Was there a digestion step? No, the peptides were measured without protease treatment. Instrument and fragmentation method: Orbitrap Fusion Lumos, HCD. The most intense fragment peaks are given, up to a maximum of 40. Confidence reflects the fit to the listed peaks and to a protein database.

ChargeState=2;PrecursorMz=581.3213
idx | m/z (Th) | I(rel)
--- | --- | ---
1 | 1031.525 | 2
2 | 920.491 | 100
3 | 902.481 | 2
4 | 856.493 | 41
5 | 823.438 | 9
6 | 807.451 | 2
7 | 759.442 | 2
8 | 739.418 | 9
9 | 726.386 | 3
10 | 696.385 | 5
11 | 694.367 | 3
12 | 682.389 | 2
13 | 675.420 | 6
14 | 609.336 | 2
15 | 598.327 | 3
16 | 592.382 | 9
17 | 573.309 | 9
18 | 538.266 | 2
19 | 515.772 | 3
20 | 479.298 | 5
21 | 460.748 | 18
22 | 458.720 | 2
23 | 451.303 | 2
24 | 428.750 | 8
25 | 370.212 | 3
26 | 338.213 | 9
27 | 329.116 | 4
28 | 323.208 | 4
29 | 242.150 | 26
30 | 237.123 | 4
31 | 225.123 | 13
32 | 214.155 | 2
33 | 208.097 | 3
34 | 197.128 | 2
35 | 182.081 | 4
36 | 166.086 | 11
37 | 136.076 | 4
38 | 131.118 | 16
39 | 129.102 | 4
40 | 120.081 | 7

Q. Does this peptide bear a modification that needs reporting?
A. Reportable modification: yes; oxidation on M9.

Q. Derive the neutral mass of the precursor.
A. Take the m/z, subtract 1.00728, multiply what remains by 2, and you get 1160.628 Da.

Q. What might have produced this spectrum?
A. IQPPKGVLM[Oxidation]Y
Match confidence: 99%

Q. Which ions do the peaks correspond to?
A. {"immonium Y": 136.076, "y1": 182.081, "a2": 214.155, "b2-NH3": 225.123, "b2": 242.150, "int(PPK)": 323.208, "y2": 329.116, "y8-CH4SO++": 428.750, "y8++": 460.748, "int(PPKGV)": 479.298, "int(PPKGVL)": 592.382, "y6": 726.386, "y7-CH4SO": 759.442, "y7": 823.438, "y8-CH4SO": 856.493, "y8": 920.491, "y9-NH3": 1031.525}

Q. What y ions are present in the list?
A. y1, y2, y6, y7 and y8.

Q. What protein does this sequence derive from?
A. 26S proteasome regulatory subunit 6A (PSMC3, P17980), residues 217 to 226.

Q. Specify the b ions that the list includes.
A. b2.

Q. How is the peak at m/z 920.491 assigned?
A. m/z 920.491 is identified as y8, representing the last 8 residues (PPKGVLMY), charge 1+.